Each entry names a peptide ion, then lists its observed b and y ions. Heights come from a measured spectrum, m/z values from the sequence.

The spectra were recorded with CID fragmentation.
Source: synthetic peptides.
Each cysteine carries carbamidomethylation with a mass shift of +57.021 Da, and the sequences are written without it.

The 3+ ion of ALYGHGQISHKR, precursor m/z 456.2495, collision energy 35
1. 591.810:999 "y(10)++"
2. 510.278:341 "y(9)++"
3. 481.768:128 "y(8)++"
4. 185.128:88 "b(2)"
5. 596.815:67 "b(11)++"
6. 413.238:62 "y(7)++"
7. 648.352:41 "y(11)++"
8. 303.214:38 "y(2)"
9. 175.119:28 "y(1)"
10. 440.273:25 "y(3)"
11. 527.305:23 "y(4)"
12. 542.272:17 "b(5)"
13. 348.192:17 "b(3)"
14. 405.213:15 "b(4)"
15. 420.722:14 "b(8)++"
16. 825.469:10 "y(7)"
17. 640.389:10 "y(5)"
18. 727.352:10 "b(7)"
19. 320.698:9 "y(5)++"
20. 264.156:7 "y(4)++"
21. 599.294:7 "b(6)"
22. 220.640:5 "y(3)++"
23. 927.468:5 "b(9)"
24. 840.436:4 "b(8)"
25. 768.448:4 "y(6)"
26. 364.180:4 "b(7)++"
27. 532.767:3 "b(10)++"
28. 1064.527:2 "b(10)"
29. 464.238:1 "b(9)++"

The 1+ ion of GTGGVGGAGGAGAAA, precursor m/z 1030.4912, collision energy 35
1. 941.444:999 "b(14)"
2. 870.406:731 "b(13)"
3. 659.311:624 "y(10)"
4. 872.422:618 "y(13)"
5. 742.348:201 "b(11)"
6. 474.231:157 "y(7)"
7. 815.401:147 "y(12)"
8. 602.289:139 "y(9)"
9. 758.379:123 "y(11)"
10. 799.369:116 "b(12)"
11. 545.268:102 "y(8)"
12. 671.311:56 "b(10)"
13. 557.268:51 "b(8)"
14. 614.289:39 "b(9)"
15. 486.231:14 "b(7)"
16. 973.470:11 "y(14)"
17. 417.209:6 "y(6)"

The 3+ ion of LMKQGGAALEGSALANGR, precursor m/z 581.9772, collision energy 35
1. 417.220:999 "y(4)"
2. 530.305:862 "y(5)"
3. 745.395:582 "y(8)"
4. 664.356:580 "b(14)++"
5. 500.268:528 "b(10)++"
6. 607.814:440 "b(13)++"
7. 346.183:399 "y(3)"
8. 699.874:332 "b(15)++"
9. 601.342:291 "y(6)"
10. 757.403:260 "b(8)"
11. 785.406:255 "b(17)++"
12. 750.400:242 "y(16)++"
13. 572.295:232 "b(12)++"
14. 688.374:191 "y(7)"
15. 874.438:190 "y(9)"
16. 435.747:154 "b(9)++"
17. 528.779:132 "b(11)++"
18. 870.487:122 "b(9)"
19. 686.352:104 "y(15)++"
20. 686.365:104 "b(7)"
21. 558.307:80 "b(5)"
22. 756.896:79 "b(16)++"
23. 529.783:72 "y(11)++"
24. 999.529:68 "b(10)"
25. 373.201:60 "y(8)++"
26. 373.227:60 "b(3)"
27. 494.265:60 "y(10)++"
28. 501.285:60 "b(4)"
29. 232.140:42 "y(2)"
30. 245.132:39 "b(2)"
31. 437.723:36 "y(9)++"
32. 593.812:35 "y(13)++"
33. 565.302:33 "y(12)++"
34. 379.205:30 "b(8)++"
35. 815.920:29 "y(17)++"
36. 615.328:27 "b(6)"
37. 344.690:24 "y(7)++"
38. 265.656:19 "y(5)++"
39. 301.174:17 "y(6)++"
40. 175.119:16 "y(1)"
41. 987.522:15 "y(10)"
42. 622.323:14 "y(14)++"
43. 1214.620:14 "b(13)"
44. 1056.551:10 "b(11)"
45. 343.686:8 "b(7)++"
46. 1143.583:6 "b(12)"
47. 187.117:6 "b(3)++"
48. 251.146:5 "b(4)++"
49. 209.114:4 "y(4)++"
50. 1398.741:2 "b(15)"
51. 1129.596:2 "y(12)"
52. 308.168:2 "b(6)++"
53. 1058.559:1 "y(11)"
54. 1327.704:1 "b(14)"
55. 279.657:1 "b(5)++"
56. 173.595:1 "y(3)++"

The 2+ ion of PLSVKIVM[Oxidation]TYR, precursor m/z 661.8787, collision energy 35
1. 884.527:999 "b(8)"
2. 439.230:546 "y(3)"
3. 556.810:497 "y(9)++"
4. 798.418:470 "y(6)"
5. 926.513:375 "y(7)"
6. 685.334:285 "y(5)"
7. 1148.638:249 "b(10)"
8. 638.424:157 "b(6)"
9. 525.340:155 "b(5)"
10. 1112.613:141 "y(9)"
11. 586.265:119 "y(4)"
12. 613.352:107 "y(10)++"
13. 1025.581:104 "y(8)"
14. 298.176:101 "b(3)"
15. 463.760:98 "y(7)++"
16. 211.144:88 "b(2)"
17. 397.245:77 "b(4)"
18. 369.250:73 "b(7)++"
19. 737.492:65 "b(7)"
20. 513.294:49 "y(8)++"
21. 1225.697:45 "y(10)"
22. 338.182:45 "y(2)"
23. 493.291:38 "b(9)++"
24. 574.823:25 "b(10)++"
25. 985.575:19 "b(9)"
26. 263.173:10 "b(5)++"
27. 343.171:4 "y(5)++"

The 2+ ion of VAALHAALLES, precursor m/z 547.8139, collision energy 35
1. 495.293:999 "b(10)++"
2. 860.535:655 "b(9)"
3. 747.451:347 "b(8)"
4. 634.367:148 "b(7)"
5. 235.092:103 "y(2)"
6. 348.177:99 "y(3)"
7. 430.771:96 "b(9)++"
8. 461.261:88 "y(4)"
9. 924.515:60 "y(9)"
10. 989.578:53 "b(10)"
11. 492.293:28 "b(5)"
12. 563.330:15 "b(6)"
13. 740.394:15 "y(7)"
14. 171.113:13 "b(2)"
15. 603.335:12 "y(6)"
16. 853.478:12 "y(8)"
17. 462.761:11 "y(9)++"
18. 532.298:11 "y(5)"
19. 498.280:9 "y(10)++"
20. 242.150:9 "b(3)"
21. 995.552:8 "y(10)"
22. 374.229:7 "b(8)++"
23. 427.243:5 "y(8)++"
24. 355.234:5 "b(4)"
25. 317.687:1 "b(7)++"
26. 282.169:1 "b(6)++"

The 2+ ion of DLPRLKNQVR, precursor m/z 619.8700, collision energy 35
1. 562.357:999 "y(9)++"
2. 505.815:106 "y(8)++"
3. 757.468:43 "y(6)"
4. 1064.621:38 "b(9)"
5. 532.814:27 "b(9)++"
6. 644.384:20 "y(5)"
7. 457.288:18 "y(7)++"
8. 482.272:15 "b(4)"
9. 516.289:15 "y(4)"
10. 595.356:14 "b(5)"
11. 723.451:12 "b(6)"
12. 837.494:12 "b(7)"
13. 483.280:10 "b(8)++"
14. 402.246:10 "y(3)"
15. 419.251:8 "b(7)++"
16. 965.553:7 "b(8)"
17. 274.187:6 "y(2)"
18. 175.119:5 "y(1)"
19. 229.118:4 "b(2)"
20. 362.229:4 "b(6)++"
21. 326.171:3 "b(3)"
22. 379.238:2 "y(6)++"
23. 1010.622:2 "y(8)"
24. 913.569:2 "y(7)"
25. 298.182:1 "b(5)++"

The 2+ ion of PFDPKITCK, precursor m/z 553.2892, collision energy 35
1. 746.423:999 "y(6)"
2. 521.275:731 "y(4)"
3. 360.155:655 "b(3)"
4. 861.450:342 "y(7)"
5. 373.715:179 "y(6)++"
6. 245.128:103 "b(2)"
7. 408.191:88 "y(3)"
8. 504.763:87 "y(8)++"
9. 1008.518:72 "y(8)"
10. 431.229:63 "y(7)++"
11. 959.466:52 "b(8)"
12. 698.387:49 "b(6)"
13. 799.435:36 "b(7)"
14. 480.236:30 "b(8)++"
15. 307.143:25 "y(2)"
16. 585.303:19 "b(5)"
17. 649.370:18 "y(5)"
18. 457.208:6 "b(4)"
19. 400.221:3 "b(7)++"
20. 261.141:1 "y(4)++"
21. 325.189:1 "y(5)++"
22. 293.155:1 "b(5)++"

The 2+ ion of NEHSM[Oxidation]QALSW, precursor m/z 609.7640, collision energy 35
1. 927.399:999 "b(8)"
2. 292.129:653 "y(2)"
3. 1014.431:354 "b(9)"
4. 507.719:344 "b(9)++"
5. 205.097:193 "y(1)"
6. 814.315:148 "b(7)"
7. 464.203:69 "b(8)++"
8. 405.213:61 "y(3)"
9. 743.278:57 "b(6)"
10. 476.250:48 "y(4)"
11. 407.661:28 "b(7)++"
12. 838.376:13 "y(7)"
13. 975.435:11 "y(8)"
14. 381.152:10 "b(3)"
15. 244.093:9 "b(2)"
16. 468.184:9 "b(4)"
17. 488.221:8 "y(8)++"
18. 751.344:5 "y(6)"
19. 615.219:5 "b(5)"
20. 552.743:5 "y(9)++"
21. 372.142:2 "b(6)++"
22. 308.113:1 "b(5)++"

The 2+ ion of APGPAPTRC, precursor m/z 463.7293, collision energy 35
1. 428.211:999 "y(8)++"
2. 533.250:696 "y(4)"
3. 379.684:524 "y(7)++"
4. 758.361:433 "y(7)"
5. 226.119:292 "b(3)"
6. 351.174:177 "y(6)++"
7. 701.340:168 "y(6)"
8. 394.208:157 "b(5)"
9. 604.287:137 "y(5)"
10. 302.647:97 "y(5)++"
11. 169.097:90 "b(2)"
12. 267.129:80 "y(4)++"
13. 436.197:55 "y(3)"
14. 323.171:54 "b(4)"
15. 179.048:35 "y(1)"
16. 374.709:33 "b(8)++"
17. 748.410:22 "b(8)"
18. 335.150:21 "y(2)"
19. 855.414:16 "y(8)"
20. 592.309:9 "b(7)"
21. 491.261:5 "b(6)"

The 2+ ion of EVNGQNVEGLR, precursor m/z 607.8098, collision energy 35
1. 474.267:999 "y(4)"
2. 493.754:845 "y(9)++"
3. 687.378:832 "y(6)"
4. 345.224:622 "y(3)"
5. 573.336:353 "y(5)"
6. 872.458:303 "y(8)"
7. 986.501:296 "y(9)"
8. 815.437:134 "y(7)"
9. 1040.501:91 "b(10)"
10. 741.353:78 "b(7)"
11. 175.119:67 "y(1)"
12. 870.395:65 "b(8)"
13. 288.203:57 "y(2)"
14. 528.241:50 "b(5)"
15. 229.118:42 "b(2)"
16. 642.284:40 "b(6)"
17. 343.161:37 "b(3)"
18. 543.289:27 "y(10)++"
19. 408.222:26 "y(7)++"
20. 400.183:23 "b(4)"
21. 927.417:8 "b(9)"
22. 287.171:2 "y(5)++"
23. 1085.570:1 "y(10)"

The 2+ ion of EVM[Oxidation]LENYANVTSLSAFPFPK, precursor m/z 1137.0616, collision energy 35
1. 1094.588:999 "y(10)"
2. 793.424:654 "y(7)"
3. 1378.737:584 "y(13)"
4. 488.287:498 "y(4)"
5. 1072.540:426 "y(19)++"
6. 1307.699:404 "y(12)"
7. 993.540:403 "y(9)"
8. 635.355:342 "y(5)"
9. 1179.535:330 "b(10)"
10. 1785.836:294 "b(16)"
11. 1480.699:260 "b(13)"
12. 1655.843:246 "y(15)"
13. 906.508:202 "y(8)"
14. 1193.656:177 "y(11)"
15. 949.488:168 "y(17)++"
16. 895.387:158 "b(7)"
17. 1280.583:155 "b(11)"
18. 489.238:137 "b(4)"
19. 706.392:137 "y(6)"
20. 966.424:136 "b(8)"
21. 1638.768:123 "b(15)"
22. 1541.800:114 "y(14)"
23. 1023.006:111 "y(18)++"
24. 1080.467:104 "b(9)"
25. 618.280:85 "b(5)"
26. 1567.731:76 "b(14)"
27. 1784.885:68 "y(16)"
28. 1367.615:62 "b(12)"
29. 732.323:61 "b(6)"
30. 1897.969:47 "y(17)"
31. 828.425:44 "y(15)++"
32. 391.234:42 "y(3)"
33. 771.404:24 "y(14)++"
34. 597.332:17 "y(11)++"
35. 1882.889:12 "b(17)"
36. 376.154:11 "b(3)"
37. 654.353:5 "y(12)++"

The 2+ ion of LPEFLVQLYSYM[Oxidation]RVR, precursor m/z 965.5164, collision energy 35
1. 795.927:999 "y(12)++"
2. 828.926:910 "b(13)++"
3. 827.419:477 "y(6)"
4. 827.466:477 "b(7)"
5. 860.448:387 "y(13)++"
6. 940.550:347 "b(8)"
7. 487.255:314 "b(4)"
8. 699.408:310 "b(6)"
9. 1755.914:244 "b(14)"
10. 600.339:240 "b(5)"
11. 1103.567:217 "y(8)"
12. 1103.614:217 "b(9)"
13. 990.483:150 "y(7)"
14. 878.461:141 "b(14)++"
15. 340.187:81 "b(3)"
16. 1231.625:75 "y(9)"
17. 1656.845:73 "b(13)"
18. 430.288:66 "y(3)"
19. 1190.646:50 "b(10)"
20. 616.316:49 "y(9)++"
21. 740.387:45 "y(5)"
22. 722.392:41 "y(11)++"
23. 1330.694:34 "y(10)"
24. 1500.744:32 "b(12)"
25. 274.187:26 "y(2)"
26. 665.850:23 "y(10)++"
27. 1353.709:19 "b(11)"
28. 577.324:19 "y(4)"
29. 1443.778:15 "y(11)"
30. 495.745:13 "y(7)++"
31. 552.287:9 "y(8)++"
32. 1590.846:9 "y(12)"
33. 1719.889:2 "y(13)"